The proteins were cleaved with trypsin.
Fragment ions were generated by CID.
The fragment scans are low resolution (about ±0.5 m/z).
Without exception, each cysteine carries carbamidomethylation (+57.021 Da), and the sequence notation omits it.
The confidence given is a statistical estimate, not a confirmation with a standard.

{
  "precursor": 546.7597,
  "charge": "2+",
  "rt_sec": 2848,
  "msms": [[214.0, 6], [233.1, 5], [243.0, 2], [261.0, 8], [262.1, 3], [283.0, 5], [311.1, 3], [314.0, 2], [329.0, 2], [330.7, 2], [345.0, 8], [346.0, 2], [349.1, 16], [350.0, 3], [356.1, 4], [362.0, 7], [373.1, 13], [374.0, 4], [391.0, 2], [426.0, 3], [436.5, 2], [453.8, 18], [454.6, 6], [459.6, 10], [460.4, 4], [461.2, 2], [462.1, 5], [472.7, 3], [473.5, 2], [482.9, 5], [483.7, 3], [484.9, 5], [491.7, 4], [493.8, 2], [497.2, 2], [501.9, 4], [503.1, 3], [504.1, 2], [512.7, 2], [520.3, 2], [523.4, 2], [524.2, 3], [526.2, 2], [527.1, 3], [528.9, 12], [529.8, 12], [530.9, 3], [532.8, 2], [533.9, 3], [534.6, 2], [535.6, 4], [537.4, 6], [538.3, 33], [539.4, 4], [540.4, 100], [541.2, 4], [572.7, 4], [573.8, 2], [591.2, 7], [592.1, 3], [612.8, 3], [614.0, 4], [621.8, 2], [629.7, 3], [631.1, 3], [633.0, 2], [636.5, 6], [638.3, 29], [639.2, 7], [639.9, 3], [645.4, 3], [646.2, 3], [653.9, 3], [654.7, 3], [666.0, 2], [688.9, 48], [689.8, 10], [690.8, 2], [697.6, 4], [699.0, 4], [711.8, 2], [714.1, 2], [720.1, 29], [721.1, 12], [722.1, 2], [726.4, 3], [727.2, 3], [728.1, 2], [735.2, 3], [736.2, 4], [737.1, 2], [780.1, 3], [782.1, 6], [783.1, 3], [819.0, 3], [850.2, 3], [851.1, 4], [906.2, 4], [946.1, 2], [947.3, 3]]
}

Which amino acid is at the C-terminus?
Arginine, symbol R.

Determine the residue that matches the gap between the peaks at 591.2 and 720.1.
Peak-to-peak difference 128.9; matches glutamate (E), residue mass 129.0.

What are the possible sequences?
#1 WWEEISSR | 0.99

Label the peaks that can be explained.
y6+ 720.1
y7++ 453.8
y3+ 349.1
b2+ 373.1
y6+ iso1 721.1
a2+ 345.0
y5+ 591.2
y4+ 462.1
b2+ iso1 374.0
y2+ 262.1
b4+ 631.1
y3+ iso1 350.0
y5+ iso1 592.1

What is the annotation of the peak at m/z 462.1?
Identity of m/z 462.1: y4+ - the last 4 residues (ISSR), charge 1+.

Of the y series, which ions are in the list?
y2, y3, y4, y5, y6 and y7.

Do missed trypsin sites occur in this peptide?
Missed sites: 0.